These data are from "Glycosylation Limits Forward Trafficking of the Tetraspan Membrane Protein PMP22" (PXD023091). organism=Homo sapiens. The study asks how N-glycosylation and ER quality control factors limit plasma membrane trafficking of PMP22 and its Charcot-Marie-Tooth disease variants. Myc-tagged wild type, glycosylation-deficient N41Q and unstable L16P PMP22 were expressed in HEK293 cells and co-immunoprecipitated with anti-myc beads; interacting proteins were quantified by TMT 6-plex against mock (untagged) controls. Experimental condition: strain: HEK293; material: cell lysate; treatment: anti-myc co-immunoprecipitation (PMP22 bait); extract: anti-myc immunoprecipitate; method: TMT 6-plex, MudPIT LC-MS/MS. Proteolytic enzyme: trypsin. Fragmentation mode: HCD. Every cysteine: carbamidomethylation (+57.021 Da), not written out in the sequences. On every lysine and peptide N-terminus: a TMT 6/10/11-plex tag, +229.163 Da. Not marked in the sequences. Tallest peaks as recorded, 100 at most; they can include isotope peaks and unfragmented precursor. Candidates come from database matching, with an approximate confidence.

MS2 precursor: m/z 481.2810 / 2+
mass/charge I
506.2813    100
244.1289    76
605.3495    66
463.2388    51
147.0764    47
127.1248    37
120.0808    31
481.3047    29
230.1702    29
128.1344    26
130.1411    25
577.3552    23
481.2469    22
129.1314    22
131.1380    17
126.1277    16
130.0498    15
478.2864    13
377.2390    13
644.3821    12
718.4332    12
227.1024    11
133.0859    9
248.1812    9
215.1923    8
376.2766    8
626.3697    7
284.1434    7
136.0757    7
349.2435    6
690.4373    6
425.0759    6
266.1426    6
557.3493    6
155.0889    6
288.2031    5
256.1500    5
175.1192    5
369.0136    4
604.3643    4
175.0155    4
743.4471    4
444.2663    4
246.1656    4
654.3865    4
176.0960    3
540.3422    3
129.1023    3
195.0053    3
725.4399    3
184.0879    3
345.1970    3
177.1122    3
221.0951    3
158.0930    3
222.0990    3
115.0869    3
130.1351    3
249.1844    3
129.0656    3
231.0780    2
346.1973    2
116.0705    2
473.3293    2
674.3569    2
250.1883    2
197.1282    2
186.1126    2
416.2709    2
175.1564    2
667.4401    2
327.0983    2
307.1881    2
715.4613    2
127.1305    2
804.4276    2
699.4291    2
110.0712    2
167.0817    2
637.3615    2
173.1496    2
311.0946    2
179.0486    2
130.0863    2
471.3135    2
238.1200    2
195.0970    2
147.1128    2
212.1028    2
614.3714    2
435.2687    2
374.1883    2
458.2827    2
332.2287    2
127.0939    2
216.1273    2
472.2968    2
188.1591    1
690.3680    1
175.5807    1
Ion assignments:
147.08	y2 +GA
244.13	y3 +P
377.24	b1 +F
605.35	b3 +VE
718.43	b4 +L
129.07	y2-18
349.24	a1
577.36	a3
690.44	a4
120.08	imm(F)
230.17	tag ion
126.13	tag reporter
127.12	tag reporter
127.13	tag reporter
128.13	tag reporter
129.13	tag reporter
130.14	tag reporter
130.14	tag reporter
131.14	tag reporter
Possible sequences:
1. FVELPGA - moderate, 70%
2. none of these - very weak, 30%